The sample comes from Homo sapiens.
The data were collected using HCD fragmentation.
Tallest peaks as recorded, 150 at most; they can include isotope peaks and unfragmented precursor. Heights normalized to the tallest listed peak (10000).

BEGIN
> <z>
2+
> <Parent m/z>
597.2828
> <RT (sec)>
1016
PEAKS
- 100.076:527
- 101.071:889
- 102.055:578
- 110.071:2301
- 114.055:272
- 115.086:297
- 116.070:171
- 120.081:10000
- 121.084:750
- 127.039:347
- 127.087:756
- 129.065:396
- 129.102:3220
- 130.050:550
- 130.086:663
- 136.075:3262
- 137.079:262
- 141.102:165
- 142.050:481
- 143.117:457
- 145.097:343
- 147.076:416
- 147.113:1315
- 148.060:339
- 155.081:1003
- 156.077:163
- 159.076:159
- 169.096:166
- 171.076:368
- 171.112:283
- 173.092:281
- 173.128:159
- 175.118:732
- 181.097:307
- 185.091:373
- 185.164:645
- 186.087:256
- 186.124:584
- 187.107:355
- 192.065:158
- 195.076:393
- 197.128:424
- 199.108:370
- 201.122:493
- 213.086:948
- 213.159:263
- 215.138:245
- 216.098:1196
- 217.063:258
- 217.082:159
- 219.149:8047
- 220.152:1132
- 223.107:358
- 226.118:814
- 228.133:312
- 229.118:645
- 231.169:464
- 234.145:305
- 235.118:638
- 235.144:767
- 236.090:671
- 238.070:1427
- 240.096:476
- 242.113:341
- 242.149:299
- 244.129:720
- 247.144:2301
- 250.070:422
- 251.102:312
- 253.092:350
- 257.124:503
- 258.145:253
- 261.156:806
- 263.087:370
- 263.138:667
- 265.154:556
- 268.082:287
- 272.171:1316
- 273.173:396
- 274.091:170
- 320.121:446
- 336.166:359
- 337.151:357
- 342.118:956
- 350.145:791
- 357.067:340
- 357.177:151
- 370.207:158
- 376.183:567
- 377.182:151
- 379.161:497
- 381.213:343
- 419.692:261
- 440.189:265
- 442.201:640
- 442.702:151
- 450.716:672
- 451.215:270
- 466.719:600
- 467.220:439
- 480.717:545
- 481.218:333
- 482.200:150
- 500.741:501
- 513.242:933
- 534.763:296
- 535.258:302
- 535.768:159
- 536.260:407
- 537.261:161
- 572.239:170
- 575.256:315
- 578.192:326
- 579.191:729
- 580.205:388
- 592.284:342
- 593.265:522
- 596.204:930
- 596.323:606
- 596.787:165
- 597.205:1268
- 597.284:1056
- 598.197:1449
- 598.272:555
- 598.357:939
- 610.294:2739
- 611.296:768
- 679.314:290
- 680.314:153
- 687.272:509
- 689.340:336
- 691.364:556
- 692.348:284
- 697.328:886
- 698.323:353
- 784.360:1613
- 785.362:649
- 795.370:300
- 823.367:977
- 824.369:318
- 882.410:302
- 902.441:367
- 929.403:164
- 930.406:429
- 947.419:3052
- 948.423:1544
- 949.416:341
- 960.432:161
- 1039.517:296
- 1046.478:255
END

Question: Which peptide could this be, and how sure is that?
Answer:
1) FVYSSPHDNK	confident, 99%

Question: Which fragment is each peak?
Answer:
* 147.113 = y1
* 261.156 = y2
* 376.183 = y3
* 513.242 = y4
* 610.294 = y5
* 697.328 = y6
* 784.360 = y7
* 947.419 = y8
* 247.144 = b2
* 129.102 = y1-H2O
* 130.086 = y1-NH3
* 244.129 = y2-NH3
* 592.284 = y5-H2O
* 593.265 = y5-NH3
* 679.314 = y6-H2O
* 929.403 = y8-H2O
* 219.149 = a2
* 597.284 = precursor^2
* 185.091 = internal SP
* 223.107 = internal YS-CO
* 235.118 = internal PH
* 235.144 = internal VY-CO
* 251.102 = internal YS
* 253.092 = internal HD
* 263.138 = internal VY
* 350.145 = internal PHD
* 110.071 = imm H
* 120.081 = imm F
* 136.075 = imm Y
* 121.084 = imm F iso1
* 137.079 = imm Y iso1
* 220.152 = a2 iso1
* 611.296 = y5 iso1
* 680.314 = y6-H2O iso1
* 785.362 = y7 iso1
* 948.423 = y8 iso1

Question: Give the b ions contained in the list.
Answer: b2.